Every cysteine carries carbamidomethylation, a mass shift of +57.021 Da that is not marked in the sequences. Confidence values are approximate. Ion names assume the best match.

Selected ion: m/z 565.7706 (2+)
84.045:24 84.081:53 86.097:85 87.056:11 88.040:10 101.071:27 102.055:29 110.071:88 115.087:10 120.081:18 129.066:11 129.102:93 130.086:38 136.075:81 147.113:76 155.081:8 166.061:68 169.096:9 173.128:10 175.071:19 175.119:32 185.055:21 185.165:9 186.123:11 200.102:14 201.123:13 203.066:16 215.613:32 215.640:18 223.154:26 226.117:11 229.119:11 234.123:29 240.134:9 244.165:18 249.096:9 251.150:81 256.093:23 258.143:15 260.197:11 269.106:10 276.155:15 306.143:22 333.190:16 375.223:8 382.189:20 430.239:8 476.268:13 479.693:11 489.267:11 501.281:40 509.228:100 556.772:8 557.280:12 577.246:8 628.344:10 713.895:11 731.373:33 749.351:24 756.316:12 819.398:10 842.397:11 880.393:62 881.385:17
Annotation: 147.113 [y1], 276.155 [y2], 375.223 [y3], 489.267 [y4], 749.351 [y6], 880.393 [y7], 509.228 [y8²⁺], 251.150 [b2], 382.189 [b3], 756.316 [b6], 129.102 [y1-H2O], 130.086 [y1-NH3], 258.143 [y2-H2O], 223.154 [a2], 556.772 [precursor-H2O²⁺], 201.123 [internal VE-CO], 229.119 [internal VE], 269.106 [internal HM], 84.045 [Imm-E-H2O], 84.081 [Imm-K-NH3], 86.097 [Imm-L/I], 87.056 [Imm-N], 102.055 [Imm-E], 110.071 [Imm-H]
Sequence: IHMMENVEK
Match probability: 0.99
Competing matches: n/a
PTMs: none
Calculated mass: 1129.5260 Da
Intensity explained: 55%
Backbone bonds with an ion: 7 of 8
Residues whose order the peaks leave open: M4-E5

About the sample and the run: Digested with trypsin. MS instrument: Q Exactive HF-X | fragmentation: HCD.